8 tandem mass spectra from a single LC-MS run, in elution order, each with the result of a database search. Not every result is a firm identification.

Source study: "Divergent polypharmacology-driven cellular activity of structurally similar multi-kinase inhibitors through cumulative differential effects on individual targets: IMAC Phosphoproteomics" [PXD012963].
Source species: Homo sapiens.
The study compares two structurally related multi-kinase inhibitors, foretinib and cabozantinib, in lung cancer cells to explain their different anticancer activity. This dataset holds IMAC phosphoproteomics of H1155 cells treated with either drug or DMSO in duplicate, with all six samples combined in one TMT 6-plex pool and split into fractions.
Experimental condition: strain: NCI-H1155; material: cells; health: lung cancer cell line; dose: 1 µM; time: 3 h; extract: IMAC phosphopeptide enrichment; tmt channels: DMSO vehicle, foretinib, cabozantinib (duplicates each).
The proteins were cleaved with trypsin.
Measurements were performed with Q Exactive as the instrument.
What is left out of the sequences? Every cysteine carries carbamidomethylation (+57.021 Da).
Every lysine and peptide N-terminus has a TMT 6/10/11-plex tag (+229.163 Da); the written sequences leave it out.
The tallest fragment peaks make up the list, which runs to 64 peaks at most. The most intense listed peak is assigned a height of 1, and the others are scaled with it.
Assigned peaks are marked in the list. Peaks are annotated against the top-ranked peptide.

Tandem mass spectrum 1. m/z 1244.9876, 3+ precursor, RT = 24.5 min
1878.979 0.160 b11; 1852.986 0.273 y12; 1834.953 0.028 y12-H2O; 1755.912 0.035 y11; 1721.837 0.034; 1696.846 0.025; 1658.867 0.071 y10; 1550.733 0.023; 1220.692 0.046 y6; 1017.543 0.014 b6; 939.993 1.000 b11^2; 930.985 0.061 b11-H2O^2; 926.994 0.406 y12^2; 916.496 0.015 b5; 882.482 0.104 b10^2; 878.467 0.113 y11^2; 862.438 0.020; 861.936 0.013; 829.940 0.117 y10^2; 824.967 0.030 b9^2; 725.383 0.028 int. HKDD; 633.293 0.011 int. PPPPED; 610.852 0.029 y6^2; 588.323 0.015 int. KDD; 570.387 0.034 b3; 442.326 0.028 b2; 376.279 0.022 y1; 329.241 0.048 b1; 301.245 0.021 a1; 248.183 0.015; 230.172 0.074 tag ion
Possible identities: {"VIQWCTHHKDDPPPPEDDENKEK with an M+2 precursor": "confident, 99%"}

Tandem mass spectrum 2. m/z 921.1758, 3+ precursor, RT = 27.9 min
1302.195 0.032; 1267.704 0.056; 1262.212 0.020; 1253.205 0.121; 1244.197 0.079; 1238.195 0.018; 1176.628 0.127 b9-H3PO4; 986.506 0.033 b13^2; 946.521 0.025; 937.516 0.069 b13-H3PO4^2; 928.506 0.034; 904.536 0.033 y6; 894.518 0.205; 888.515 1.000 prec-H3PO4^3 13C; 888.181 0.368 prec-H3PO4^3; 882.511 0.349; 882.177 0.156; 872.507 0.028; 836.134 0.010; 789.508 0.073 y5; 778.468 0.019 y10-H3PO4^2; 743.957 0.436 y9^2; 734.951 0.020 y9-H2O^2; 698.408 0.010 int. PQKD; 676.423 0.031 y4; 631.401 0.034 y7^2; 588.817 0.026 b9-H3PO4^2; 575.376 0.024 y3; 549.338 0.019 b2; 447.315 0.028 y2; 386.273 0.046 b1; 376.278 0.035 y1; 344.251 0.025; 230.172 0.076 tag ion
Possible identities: {"RYPSSISSS(ph)PQKDLTQAK with an M+1 precursor": "fairly confident, 95%"}

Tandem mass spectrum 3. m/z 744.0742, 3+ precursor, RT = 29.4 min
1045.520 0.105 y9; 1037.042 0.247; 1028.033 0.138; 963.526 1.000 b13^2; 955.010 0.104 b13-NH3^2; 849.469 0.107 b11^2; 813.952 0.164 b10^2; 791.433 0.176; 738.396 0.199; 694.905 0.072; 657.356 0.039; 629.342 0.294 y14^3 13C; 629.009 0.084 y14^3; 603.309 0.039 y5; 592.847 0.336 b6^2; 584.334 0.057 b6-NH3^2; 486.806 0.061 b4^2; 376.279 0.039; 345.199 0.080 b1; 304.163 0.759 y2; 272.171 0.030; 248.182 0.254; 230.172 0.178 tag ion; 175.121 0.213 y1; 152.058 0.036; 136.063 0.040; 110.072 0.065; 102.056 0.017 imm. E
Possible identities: {"DKRNPDELAEALDER with an M+1 precursor": "confident, 99%"}

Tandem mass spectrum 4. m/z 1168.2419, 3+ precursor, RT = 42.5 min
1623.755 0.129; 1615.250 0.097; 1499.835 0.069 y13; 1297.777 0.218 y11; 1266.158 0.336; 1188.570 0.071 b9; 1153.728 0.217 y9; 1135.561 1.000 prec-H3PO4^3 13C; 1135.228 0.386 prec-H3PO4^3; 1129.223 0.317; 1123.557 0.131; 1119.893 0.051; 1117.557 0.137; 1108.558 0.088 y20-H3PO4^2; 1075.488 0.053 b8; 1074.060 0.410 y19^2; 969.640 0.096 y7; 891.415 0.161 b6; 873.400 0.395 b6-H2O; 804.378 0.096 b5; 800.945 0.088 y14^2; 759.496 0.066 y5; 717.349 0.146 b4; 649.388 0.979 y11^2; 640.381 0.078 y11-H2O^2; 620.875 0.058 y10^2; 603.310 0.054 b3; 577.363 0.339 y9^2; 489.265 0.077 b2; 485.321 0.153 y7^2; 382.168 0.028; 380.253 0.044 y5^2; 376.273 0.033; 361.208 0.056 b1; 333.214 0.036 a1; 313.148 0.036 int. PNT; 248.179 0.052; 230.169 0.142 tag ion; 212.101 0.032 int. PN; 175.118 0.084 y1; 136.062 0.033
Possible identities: {"MQNNSSPSIS(ph)PNTSFTSDGSPSPLGGIKR with an M+1 precursor": "confident, 98%"}

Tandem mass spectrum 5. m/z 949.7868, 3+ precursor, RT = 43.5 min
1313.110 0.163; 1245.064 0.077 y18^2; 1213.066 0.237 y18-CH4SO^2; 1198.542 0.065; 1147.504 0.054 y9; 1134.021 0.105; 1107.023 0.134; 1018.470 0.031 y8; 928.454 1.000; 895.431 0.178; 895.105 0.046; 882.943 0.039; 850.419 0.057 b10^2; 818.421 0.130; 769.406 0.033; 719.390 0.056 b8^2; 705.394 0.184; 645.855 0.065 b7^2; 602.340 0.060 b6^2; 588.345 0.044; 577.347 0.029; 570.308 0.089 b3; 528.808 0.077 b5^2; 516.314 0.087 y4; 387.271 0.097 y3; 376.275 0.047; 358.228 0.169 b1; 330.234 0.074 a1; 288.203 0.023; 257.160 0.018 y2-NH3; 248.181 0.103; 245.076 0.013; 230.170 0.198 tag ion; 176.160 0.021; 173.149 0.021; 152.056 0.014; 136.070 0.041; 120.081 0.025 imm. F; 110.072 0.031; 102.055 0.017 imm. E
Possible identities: {"QPDKEFSFM(ox)DEEEEDEIRV with an M+1 precursor": "confident, 99%"}

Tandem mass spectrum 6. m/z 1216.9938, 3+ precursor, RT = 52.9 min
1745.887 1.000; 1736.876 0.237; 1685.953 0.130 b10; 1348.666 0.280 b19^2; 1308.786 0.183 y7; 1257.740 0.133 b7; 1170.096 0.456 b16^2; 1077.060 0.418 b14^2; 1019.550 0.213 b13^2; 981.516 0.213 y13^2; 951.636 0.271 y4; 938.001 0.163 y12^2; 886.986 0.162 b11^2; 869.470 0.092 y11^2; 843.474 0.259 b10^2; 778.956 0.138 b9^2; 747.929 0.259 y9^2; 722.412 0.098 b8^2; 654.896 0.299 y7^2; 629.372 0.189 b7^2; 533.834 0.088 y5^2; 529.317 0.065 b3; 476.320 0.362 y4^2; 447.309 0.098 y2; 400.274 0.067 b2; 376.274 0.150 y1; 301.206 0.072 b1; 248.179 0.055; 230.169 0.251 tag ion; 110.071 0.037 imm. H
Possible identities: {"AVEEKIEWLESHQDADIEDFKAK with an M+2 precursor": "confident, 99%"}

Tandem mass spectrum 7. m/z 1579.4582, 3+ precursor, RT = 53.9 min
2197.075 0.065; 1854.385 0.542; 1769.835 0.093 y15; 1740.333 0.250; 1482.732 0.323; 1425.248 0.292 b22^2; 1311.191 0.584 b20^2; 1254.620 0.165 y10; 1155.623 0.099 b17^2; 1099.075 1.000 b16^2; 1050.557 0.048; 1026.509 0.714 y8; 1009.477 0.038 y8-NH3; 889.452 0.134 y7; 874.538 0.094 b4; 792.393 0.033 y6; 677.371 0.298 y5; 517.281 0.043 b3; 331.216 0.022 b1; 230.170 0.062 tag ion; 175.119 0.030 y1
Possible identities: {"TGEKPNGSVEPERELDLPVDLDDISEADLDHPDLFQNR with an M+3 precursor": "fairly confident, 90%"}

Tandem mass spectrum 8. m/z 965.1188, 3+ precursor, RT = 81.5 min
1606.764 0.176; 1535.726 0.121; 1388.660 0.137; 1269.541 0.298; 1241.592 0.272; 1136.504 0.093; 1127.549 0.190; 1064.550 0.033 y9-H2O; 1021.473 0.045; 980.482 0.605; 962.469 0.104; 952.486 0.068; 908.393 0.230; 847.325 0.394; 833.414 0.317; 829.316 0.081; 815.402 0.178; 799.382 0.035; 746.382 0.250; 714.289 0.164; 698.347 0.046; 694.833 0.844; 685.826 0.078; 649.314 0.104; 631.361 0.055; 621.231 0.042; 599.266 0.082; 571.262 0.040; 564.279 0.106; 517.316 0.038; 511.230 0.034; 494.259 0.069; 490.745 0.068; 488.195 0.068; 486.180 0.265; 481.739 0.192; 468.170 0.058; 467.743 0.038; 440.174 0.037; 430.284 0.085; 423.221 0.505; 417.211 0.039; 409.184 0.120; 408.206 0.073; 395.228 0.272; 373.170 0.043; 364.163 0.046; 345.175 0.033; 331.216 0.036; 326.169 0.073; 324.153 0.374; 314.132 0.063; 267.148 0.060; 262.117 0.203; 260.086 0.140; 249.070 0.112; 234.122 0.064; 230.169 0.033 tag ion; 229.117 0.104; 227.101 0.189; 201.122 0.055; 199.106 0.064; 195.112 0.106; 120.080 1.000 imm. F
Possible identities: {"CDT(ph)CMKSFSRSSHFIAHQR": "doubtful, 35%"}